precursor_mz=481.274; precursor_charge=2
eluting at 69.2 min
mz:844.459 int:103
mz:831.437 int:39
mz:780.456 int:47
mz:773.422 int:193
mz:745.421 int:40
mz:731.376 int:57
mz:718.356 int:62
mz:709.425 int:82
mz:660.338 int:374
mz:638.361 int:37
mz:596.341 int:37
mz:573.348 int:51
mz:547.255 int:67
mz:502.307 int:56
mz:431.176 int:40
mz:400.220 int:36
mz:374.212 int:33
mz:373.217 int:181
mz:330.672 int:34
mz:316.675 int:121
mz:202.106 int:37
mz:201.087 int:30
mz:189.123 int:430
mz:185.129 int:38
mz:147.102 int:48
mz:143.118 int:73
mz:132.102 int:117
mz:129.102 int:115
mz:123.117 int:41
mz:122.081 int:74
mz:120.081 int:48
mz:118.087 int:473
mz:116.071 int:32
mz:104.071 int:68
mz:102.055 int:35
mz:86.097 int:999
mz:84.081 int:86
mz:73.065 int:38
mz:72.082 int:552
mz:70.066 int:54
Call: GDVKM[+15.9949]LLAV
Confidence: high
PTMs: oxidation on M5
Elemental formula: C42H76N10O13S
Calculated mass: 960.5314 Da
Cleavages seen: 5 of 8
Organism: Homo sapiens
Assigned peaks:
72.082 → V immonium
84.081 → K-NH3 immonium
86.097 → L/I immonium
118.087 → y1
185.129 → internal LA
189.123 → y2
330.672 → b6²⁺
374.212 → internal M[+15.9949]LL
400.220 → b4
502.307 → internal KM[+15.9949]LL
547.255 → b5
596.341 → b6-CH4SO
660.338 → b6
709.425 → b7-CH4SO
773.422 → b7
780.456 → b8-CH4SO
844.459 → b8

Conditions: Sample source (organism): Homo sapiens. Sample conditions: strain: HMy2.C1R transfected with HLA-B*40:02; material: B lymphoblastoid cells; extract: HLA class I-bound peptides (W6/32 immunoaffinity, acid elution). Digestion protocol: none (no protease). How were the spectra acquired? On Q Exactive, using HCD.